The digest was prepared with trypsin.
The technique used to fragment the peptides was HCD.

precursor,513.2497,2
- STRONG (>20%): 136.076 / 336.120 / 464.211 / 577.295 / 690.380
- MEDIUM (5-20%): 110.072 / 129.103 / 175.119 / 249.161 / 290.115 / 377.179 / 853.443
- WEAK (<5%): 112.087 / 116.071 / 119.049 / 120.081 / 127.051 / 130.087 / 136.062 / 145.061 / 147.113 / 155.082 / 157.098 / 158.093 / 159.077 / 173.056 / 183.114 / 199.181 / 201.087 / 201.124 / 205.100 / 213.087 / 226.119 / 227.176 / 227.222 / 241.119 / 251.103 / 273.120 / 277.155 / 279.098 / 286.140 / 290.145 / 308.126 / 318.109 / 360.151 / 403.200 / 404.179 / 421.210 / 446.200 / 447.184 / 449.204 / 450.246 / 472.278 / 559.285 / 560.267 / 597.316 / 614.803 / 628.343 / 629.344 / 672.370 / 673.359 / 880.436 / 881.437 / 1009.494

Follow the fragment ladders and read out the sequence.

Precursor: m/z 513.2497; charge: 2+; neutral mass: 1024.485 Da.

y series, C-terminal residue first, counted from water plus a proton (19.018):
y1 175.119: +156.101 = R
y2 290.145: +115.026 = D
y3 377.179: +87.034 = S
y4 464.211: +87.032 = S
y5 577.295: +113.084 = L/I
y6 690.380: +113.085 = L/I
y7 853.443: +163.063 = Y
From the final y ion to the whole peptide (MH+): 172.05 = a gap that could be D + G

b series, N-terminal residue first, counted from a proton (1.007):
b2 173.056: +172.049 = a gap that could be D + G
b3 336.120: +163.064 = Y
b4 449.204: +113.084 = L/I

Sequence with mass gaps: [gap 172.049]YLLSSDR. Each L may be isoleucine.

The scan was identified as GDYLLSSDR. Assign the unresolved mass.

Gap 172.049 -> GD (172.048)
Calculated mass 1024.483 Da; observed 1024.485 Da.

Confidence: 0.99
Marked peaks: 112.087 R-17 immonium, 136.076 Y immonium, 145.061 a2, 158.093 y1-17, 173.056 b2, 175.119 y1, 183.114 internal LS-18, 199.181 internal LL-28, 201.124 internal LS, 227.176 internal LL, 249.161 internal YL-28, 251.103 internal DY-28, 273.120 y2-17, 277.155 internal YL, 279.098 internal DY, 290.145 y2, 308.126 a3, 318.109 b3-18, 336.120 b3, 360.151 y3-17, 377.179 y3, 421.210 a4, 446.200 y4-18, 447.184 y4-17, 449.204 b4, 464.211 y4, 559.285 y5-18, 560.267 y5-17, 577.295 y5, 672.370 y6-18, 673.359 y6-17, 690.380 y6, 853.443 y7